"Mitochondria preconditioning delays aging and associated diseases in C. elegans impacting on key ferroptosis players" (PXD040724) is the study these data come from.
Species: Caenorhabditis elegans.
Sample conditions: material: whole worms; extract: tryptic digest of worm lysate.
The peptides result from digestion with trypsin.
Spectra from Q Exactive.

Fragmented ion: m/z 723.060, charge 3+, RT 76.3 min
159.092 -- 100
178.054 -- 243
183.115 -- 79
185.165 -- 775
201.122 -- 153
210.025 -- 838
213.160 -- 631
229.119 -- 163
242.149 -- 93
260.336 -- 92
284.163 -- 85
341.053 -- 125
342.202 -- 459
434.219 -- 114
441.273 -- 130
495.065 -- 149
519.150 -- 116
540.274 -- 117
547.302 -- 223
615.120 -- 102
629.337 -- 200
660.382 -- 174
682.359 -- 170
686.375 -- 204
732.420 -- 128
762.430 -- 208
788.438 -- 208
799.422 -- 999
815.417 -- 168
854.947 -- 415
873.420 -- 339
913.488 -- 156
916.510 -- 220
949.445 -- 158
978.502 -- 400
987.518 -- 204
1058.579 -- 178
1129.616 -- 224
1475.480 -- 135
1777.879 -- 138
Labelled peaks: 434.219 (y3 +VC(+57.02)R) | 547.302 (y4 +I) | 660.382 (y5 +I) | 788.438 (y6 +Q) | 916.510 (y7 +Q) | 1058.579 (y9 +AA) | 1129.616 (y10 +A) | 686.375 (y12(2+) +NK) | 799.422 (y14(2+) +PE) | 913.488 (y16(2+) +VE) | 213.160 (b2 +IV) | 342.202 (b3 +E) | 441.273 (b4 +V) | 854.947 (y15-18(2+)) | 185.165 (a2) | 201.122 (int(VE-28)) | 229.119 (int(VE)) | 242.149 (int(QI)) | 540.274 (int(PENKA))
Peptide candidates:
#1 IVEVEPENKAAAQQIIVC(+57.02)R [almost certain]
Chemical formula: C93H159N27O30S
Calculated mass: 2166.1467 Da
Explained intensity: 57%
Bonds covered: 12 of 18
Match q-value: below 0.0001